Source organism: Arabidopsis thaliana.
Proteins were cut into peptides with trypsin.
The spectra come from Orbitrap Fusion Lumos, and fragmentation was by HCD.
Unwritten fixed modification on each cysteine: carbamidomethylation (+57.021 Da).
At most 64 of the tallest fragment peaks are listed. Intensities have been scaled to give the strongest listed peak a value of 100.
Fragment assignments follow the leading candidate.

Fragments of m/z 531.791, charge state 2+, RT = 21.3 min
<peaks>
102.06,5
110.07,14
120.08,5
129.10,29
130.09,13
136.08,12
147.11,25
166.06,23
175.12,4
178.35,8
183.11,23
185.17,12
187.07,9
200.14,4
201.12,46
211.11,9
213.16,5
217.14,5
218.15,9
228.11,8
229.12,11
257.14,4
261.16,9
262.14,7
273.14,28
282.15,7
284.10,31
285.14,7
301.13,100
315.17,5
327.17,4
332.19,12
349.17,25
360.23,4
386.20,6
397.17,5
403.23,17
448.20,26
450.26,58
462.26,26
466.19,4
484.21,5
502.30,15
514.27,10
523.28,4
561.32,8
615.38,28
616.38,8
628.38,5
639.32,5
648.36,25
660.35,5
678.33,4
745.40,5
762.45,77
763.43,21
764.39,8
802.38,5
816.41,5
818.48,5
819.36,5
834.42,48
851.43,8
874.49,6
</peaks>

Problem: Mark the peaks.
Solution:
mz,ion
301.13,b2
762.45,y7
450.26,y8^2
201.12,y2-NH3
129.10,y1-H2O
615.38,y6
273.14,a2
448.20,b3
147.11,y1
403.23,y4
502.30,y5
110.07,imm(H)
130.09,y1-NH3
185.17,internal LV-CO
136.08,imm(Y)
332.19,y3
218.15,y2
261.16,internal FL
285.14,internal HF
386.20,y4-NH3
315.17,y3-NH3
120.08,imm(F)
213.16,internal LV
660.35,b5
200.14,y2-H2O
257.14,internal HF-CO
360.23,internal FLV
523.28,prec-NH3^2

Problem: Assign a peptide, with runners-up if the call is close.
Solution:
1. YHFLVANAK | 99%
Likely interfering peptide: EVADSVLSDK/2 at m/z 531.77, with b2 229.12, y2 262.14, y3 349.17, y4 462.26, y6 648.36, y8 834.42